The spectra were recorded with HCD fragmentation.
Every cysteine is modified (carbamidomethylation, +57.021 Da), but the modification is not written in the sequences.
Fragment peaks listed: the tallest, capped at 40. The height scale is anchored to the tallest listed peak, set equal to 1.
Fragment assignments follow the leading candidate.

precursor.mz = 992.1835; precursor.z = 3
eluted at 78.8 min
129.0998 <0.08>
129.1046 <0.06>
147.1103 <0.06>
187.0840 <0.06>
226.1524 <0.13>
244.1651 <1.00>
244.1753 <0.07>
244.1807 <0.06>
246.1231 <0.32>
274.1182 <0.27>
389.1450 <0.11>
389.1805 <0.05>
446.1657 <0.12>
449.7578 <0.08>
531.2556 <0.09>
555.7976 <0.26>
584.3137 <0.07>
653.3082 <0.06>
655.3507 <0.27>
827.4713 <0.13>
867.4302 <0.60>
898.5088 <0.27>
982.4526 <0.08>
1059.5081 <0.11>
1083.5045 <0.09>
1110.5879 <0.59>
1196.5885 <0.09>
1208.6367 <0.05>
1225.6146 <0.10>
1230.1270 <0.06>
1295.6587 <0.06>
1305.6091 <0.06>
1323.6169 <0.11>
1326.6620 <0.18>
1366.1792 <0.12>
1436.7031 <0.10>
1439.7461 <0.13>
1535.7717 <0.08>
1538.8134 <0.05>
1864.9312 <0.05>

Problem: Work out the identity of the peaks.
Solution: 147.1103 is y1 | 244.1651 is y2 | 827.4713 is y7 | 898.5088 is y8 | 449.7578 is y8^2+ | 1110.5879 is y10 | 555.7976 is y10^2+ | 1225.6146 is y11 | 1326.6620 is y12 | 1439.7461 is y13 | 1538.8134 is y14 | 1208.6367 is y22^2+ | 274.1182 is b2 | 389.1450 is b3 | 446.1657 is b4 | 1059.5081 is b10 | 1323.6169 is b12 | 1436.7031 is b13 | 1535.7717 is b14 | 1864.9312 is b17 | 1366.1792 is b25^2+ | 226.1524 is y2-H2O | 1305.6091 is b12-H2O | 653.3082 is b12-H2O^2+ | 246.1231 is a2 | 584.3137 is internal PSRKD

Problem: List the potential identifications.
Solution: SWDGLDSGKLYTLVLTDPDAPSRKDPK
Confidence in the match: 99%
Runners-up: none in contention

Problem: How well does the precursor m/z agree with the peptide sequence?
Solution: The expected m/z is 992.1767, making the error +6.8 ppm.

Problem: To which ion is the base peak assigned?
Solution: The ion y2 accounts for m/z 244.1651: the last 2 residues (PK), charge 1+.